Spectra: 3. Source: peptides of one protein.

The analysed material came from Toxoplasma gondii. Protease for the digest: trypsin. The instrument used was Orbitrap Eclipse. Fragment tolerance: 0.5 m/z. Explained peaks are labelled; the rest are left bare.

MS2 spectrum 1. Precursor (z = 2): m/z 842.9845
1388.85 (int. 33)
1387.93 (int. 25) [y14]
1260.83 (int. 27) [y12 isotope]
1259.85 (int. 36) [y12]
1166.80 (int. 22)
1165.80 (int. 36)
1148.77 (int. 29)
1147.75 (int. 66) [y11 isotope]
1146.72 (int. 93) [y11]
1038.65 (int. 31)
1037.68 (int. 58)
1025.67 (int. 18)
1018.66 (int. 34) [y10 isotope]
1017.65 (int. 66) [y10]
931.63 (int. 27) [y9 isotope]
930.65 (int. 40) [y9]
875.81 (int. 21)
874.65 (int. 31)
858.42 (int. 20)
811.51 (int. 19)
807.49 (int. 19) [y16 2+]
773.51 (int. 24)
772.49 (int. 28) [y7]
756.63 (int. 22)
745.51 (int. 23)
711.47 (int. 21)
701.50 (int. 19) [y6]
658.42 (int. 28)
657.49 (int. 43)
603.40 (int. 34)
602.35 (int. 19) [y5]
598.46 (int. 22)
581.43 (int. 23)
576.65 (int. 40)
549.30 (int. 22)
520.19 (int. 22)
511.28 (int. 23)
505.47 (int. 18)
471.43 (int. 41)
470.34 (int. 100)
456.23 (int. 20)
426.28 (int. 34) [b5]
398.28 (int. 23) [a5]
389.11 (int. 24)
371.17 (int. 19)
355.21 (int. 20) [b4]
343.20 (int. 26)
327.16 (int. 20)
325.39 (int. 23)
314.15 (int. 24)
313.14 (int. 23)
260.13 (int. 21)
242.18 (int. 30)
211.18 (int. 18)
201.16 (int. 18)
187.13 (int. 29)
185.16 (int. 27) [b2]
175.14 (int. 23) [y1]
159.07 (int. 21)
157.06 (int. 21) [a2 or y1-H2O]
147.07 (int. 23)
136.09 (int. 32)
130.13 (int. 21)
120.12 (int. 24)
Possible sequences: {"ALIGAIESSAAVVQSLR": "99%"}

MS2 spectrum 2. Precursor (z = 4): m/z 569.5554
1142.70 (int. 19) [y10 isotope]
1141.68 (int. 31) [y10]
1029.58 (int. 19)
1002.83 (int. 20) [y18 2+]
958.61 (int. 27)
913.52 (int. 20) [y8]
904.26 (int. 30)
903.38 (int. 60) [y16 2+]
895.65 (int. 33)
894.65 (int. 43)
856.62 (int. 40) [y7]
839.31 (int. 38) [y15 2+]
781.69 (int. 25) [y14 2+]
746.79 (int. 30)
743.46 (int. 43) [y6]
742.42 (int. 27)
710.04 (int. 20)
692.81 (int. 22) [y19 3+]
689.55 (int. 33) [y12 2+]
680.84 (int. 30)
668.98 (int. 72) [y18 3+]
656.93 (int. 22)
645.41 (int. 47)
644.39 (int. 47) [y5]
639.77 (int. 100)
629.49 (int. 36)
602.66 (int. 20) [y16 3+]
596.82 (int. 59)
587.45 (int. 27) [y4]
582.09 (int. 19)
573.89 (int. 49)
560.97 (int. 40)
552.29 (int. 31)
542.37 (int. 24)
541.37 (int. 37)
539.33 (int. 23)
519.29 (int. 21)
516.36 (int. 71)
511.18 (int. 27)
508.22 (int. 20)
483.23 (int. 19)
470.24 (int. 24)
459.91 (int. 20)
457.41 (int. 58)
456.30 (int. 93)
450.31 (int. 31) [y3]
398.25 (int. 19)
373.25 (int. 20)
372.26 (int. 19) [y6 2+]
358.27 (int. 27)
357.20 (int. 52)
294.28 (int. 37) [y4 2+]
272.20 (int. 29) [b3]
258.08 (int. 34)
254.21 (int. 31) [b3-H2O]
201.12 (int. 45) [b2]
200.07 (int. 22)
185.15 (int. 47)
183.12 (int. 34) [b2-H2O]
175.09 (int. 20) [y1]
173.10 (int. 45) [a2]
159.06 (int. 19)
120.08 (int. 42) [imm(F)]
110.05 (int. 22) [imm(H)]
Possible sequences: {"LSAAQQDALHVIDGLVGHFQR": "99%"}

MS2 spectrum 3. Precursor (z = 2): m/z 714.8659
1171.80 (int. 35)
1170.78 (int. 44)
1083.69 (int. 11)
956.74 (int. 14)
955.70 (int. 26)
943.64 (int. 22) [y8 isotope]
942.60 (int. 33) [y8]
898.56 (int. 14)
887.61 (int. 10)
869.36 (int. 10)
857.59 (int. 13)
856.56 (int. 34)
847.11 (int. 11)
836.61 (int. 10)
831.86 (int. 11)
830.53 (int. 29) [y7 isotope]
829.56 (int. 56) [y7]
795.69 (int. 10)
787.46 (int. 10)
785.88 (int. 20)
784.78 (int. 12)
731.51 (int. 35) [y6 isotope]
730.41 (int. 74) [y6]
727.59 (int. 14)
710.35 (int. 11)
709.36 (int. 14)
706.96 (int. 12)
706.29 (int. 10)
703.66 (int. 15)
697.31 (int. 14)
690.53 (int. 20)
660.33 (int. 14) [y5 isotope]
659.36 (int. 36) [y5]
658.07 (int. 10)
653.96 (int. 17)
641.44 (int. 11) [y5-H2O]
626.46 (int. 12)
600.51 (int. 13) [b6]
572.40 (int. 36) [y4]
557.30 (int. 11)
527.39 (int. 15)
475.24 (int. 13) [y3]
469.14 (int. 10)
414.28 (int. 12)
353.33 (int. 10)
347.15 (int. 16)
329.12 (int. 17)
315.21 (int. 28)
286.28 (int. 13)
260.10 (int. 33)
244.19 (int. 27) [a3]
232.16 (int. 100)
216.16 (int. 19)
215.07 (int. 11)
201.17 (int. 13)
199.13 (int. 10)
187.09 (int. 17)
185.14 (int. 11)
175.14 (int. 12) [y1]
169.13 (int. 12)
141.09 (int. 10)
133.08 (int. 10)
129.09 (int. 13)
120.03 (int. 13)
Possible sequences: {"GDVSQLVASPNWR": "99%"}

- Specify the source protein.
  Noc2p family protein (TGME49_260320, S8F1C8).

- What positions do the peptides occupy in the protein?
  GDVSQLVASPNWR (410-422), LSAAQQDALHVIDGLVGHFQR (809-829), ALIGAIESSAAVVQSLR (873-889).

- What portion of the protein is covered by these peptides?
  Covered: 51 of 1036 residues = 5%.